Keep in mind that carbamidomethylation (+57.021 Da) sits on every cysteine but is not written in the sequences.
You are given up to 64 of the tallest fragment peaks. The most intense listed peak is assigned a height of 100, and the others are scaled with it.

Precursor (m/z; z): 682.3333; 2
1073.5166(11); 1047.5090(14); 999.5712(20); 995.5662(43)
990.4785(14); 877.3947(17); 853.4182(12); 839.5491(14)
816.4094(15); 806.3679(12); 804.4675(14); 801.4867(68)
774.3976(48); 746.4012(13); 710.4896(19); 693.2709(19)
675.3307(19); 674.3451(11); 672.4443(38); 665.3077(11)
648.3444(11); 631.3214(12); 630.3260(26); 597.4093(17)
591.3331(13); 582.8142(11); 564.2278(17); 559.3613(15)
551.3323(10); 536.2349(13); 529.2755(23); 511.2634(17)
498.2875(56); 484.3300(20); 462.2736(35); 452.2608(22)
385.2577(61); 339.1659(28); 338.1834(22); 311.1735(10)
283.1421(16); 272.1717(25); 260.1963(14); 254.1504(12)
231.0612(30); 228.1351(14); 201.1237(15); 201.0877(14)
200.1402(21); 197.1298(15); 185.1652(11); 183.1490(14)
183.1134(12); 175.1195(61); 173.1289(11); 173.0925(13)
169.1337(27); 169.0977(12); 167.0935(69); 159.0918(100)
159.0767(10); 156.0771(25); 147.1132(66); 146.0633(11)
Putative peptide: GCM[+15.9949]CELLVPLR, probability 90%
Mods: oxidation on M3; Molecular formula: C56H98N16O17S3; Theoretical neutral mass: 1362.6458 Da; Bond coverage: 7 of 10; Protein match: TATA-binding protein interacting (TIP20) domain-containing protein (A0A8R2GDZ6); Neutral mass: 1362.652 Da
Peak assignments: {"175.1195": "y1+", "385.2577": "y3+", "484.3300": "y4+", "597.4093": "y5+", "710.4896": "y6+", "839.5491": "y7+", "999.5712": "y8+"}

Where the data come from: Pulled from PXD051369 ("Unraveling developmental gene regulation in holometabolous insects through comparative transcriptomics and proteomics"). The sample derives from Bombyx mori. Sample details: material: whole animal; time: egg, freshly laid (white); stage: egg. Digest: trypsin. Tandem mass spectra were obtained on Orbitrap Exploris 480 by means of HCD fragmentation.